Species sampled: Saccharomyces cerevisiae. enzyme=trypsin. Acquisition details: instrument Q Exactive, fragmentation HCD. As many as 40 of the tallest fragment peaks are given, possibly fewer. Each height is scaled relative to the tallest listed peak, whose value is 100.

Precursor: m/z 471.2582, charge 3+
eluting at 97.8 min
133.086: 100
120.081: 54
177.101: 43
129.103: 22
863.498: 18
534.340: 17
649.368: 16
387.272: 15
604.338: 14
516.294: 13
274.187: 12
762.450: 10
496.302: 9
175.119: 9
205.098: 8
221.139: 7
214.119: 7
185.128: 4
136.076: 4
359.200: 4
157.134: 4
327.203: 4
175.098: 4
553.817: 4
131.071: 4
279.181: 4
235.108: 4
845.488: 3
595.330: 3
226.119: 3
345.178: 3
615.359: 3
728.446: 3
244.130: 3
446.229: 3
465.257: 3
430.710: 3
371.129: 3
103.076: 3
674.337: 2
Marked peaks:
* 175.119 = y1 +R
* 274.187 = y2 +V
* 387.272 = y3 +L
* 534.340 = y4 +F
* 649.368 = y5 +D
* 762.450 = y6 +L
* 863.498 = y7 +T
* 496.302 = y8++ +K
* 553.817 = y9++ +D
* 604.338 = y10++ +T
* 205.098 = b2 +GF
* 845.488 = y7-H2O
* 595.330 = y10-H2O++
* 430.710 = b8-H2O++
* 177.101 = a2
* 465.257 = parent-H2O+++
* 244.130 = internal DK
* 345.178 = internal TDK
* 120.081 = imm(F)
Leading candidate: GFTDKTLDFLVR
Confidence: high
Formula: C65H102N16O19; Theoretical neutral mass: 1410.7507 Da; Explained intensity: 55%; Cleavages seen: 10 of 11; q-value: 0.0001; From protein: Low-affinity Fe(2+) transport protein (FET4, P40988); Organism: Saccharomyces cerevisiae; Measured neutral mass: 1410.753 Da; Order taken from the database: G1-F2